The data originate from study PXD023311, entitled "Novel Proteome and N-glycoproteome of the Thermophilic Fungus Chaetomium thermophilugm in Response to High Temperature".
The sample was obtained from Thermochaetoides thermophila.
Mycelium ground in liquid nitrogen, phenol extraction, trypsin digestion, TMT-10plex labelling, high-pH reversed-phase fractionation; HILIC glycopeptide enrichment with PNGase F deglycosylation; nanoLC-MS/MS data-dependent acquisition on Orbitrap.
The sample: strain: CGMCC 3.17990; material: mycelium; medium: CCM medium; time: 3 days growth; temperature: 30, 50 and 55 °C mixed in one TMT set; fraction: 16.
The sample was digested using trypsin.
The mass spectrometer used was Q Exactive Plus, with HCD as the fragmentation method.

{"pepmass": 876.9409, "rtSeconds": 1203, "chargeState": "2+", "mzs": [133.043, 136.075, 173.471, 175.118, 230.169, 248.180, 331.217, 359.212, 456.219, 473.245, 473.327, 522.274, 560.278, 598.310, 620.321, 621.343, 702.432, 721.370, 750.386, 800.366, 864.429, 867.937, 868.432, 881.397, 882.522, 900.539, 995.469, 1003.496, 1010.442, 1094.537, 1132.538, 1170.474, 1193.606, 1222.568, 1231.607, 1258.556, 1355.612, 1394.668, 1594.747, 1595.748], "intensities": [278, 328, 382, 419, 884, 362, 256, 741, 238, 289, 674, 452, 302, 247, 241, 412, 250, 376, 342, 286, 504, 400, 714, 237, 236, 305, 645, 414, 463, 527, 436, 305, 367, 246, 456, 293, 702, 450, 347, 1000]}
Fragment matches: y1 +R 175.118, y4 +PSN 473.245, y5 +S 560.278, y9 1003.496, y10 +E 1132.538, y11 +V 1231.607, y12 +Y 1394.668, b1 +(+229.16)-E 359.212, b2 +Y 522.274, b3 +V 621.343, b4 +E 750.386, b5 +N 864.429, b6 +M 995.469, b7 +V 1094.537, b8 +V 1193.606, y4-NH3 456.219, a1 331.217, precursor-H2O^2 867.937, precursor-NH3^2 868.432, immonium Y 136.075, tag ion 230.169
Assignment: (+229.16)-EYVENMVVSPSNR (99%)
Modifications: a TMT 6/10/11-plex tag on the N-terminus
Formula: C72[13C]4H122N19[15N]O25S
Theoretical neutral mass: 1751.8715 Da
Mass error: -2.4 ppm
Share of listed intensity explained: 57%
Backbone bonds with an ion: 10 of 12
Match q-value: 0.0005
From protein: Cellobiose dehydrogenase-like protein (CTHT_0022390, G0S434)
Location: 708-720
Species: Chaetomium thermophilum